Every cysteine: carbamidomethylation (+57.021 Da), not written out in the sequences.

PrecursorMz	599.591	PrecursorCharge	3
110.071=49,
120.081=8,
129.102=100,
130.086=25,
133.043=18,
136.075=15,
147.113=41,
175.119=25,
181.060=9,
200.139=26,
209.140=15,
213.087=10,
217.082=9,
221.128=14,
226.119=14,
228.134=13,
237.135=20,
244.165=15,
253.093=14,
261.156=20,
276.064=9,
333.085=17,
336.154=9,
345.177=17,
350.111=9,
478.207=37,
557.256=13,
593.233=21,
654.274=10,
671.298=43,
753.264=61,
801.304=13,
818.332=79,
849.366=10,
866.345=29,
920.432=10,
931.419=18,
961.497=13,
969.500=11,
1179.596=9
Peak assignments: {"129.10": "y1-H2O", "818.33": "b7", "753.26": "y6", "671.30": "b6", "147.11": "y1", "478.21": "y4", "866.35": "y7", "130.09": "y1-NH3", "593.23": "y5", "261.16": "y2", "931.42": "b8", "133.04": "imm. C(cam)", "345.18": "b3", "333.09": "internal CDG", "557.26": "b5", "801.30": "b7-NH3", "213.09": "internal DP", "654.27": "b6-NH3", "276.06": "internal CD", "217.08": "internal TD", "336.15": "b6 2+"}
Sequence: KTDPDNM(+15.99)LLCDGCNK [99%]
Molecular formula: C70H117N21O28S3 | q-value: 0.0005 | Order taken from the database: K1-D3, P4-D5, G12-C13

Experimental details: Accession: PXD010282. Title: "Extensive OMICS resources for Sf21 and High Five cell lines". The study covers Spodoptera frugiperda and Trichoplusia ni. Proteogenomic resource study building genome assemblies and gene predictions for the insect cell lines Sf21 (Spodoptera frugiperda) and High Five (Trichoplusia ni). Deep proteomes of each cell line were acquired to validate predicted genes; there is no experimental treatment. Sample details: strain: Sf21; material: cells; extract: tryptic peptides, high pH reversed-phase prefractionated; method: MaxQuant Andromeda peak list, HCD FTMS. The proteins had been digested by trypsin. Charge deconvolution was applied to those fragments whose charge was readable.